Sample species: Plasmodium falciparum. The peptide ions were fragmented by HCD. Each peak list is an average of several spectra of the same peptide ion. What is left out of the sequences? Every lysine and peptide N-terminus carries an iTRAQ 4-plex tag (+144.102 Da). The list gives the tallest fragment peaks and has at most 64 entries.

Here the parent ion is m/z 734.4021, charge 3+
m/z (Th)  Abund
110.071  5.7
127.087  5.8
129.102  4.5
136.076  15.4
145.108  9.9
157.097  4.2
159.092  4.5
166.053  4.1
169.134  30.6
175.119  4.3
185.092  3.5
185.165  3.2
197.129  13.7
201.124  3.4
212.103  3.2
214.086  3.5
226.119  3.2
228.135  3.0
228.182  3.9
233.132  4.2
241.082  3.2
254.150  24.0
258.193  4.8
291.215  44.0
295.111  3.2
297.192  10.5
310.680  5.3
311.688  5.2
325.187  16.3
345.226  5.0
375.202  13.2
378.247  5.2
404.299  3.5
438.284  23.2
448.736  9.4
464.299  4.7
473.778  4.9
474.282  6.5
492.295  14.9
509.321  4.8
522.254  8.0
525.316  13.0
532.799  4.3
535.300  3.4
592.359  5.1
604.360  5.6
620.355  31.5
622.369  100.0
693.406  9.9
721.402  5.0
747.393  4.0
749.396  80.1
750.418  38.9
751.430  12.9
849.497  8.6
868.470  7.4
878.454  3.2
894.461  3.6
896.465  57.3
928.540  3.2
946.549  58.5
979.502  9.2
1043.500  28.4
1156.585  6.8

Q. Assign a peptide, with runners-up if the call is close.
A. {"LSFQEFM[Oxidation]IVPVGAPSFK": "secure, 99%"}

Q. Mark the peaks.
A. internal VG-CO at 129.102, whole tag at 145.108, internal VG at 157.097, internal VP-CO at 169.134, internal PS at 185.092, internal VP at 197.129, internal GAP at 226.119, internal VGA at 228.135, internal PVG at 254.150, b1 at 258.193, y1 at 291.215, internal FM[Oxidation] at 295.111, y4^2+ at 311.688, internal PVGA at 325.187, b2 at 345.226, y2 at 438.284, a3 at 464.299, y8^2+ at 473.778, b3-H2O at 474.282, b3 at 492.295, y3 at 525.316, a4 at 592.359, y4-H2O at 604.360, b4 at 620.355, y4 at 622.369, y5 at 693.406, a5 at 721.402, b5 at 749.396, y7 at 849.497, a6 at 868.470, b6-H2O at 878.454, b6 at 896.465, y8-H2O at 928.540, y8 at 946.549, b7-CH4SO at 979.502, b7 at 1043.500, b8 at 1156.585

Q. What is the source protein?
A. Enolase (ENO, Q8IJN7), residues 171 to 187.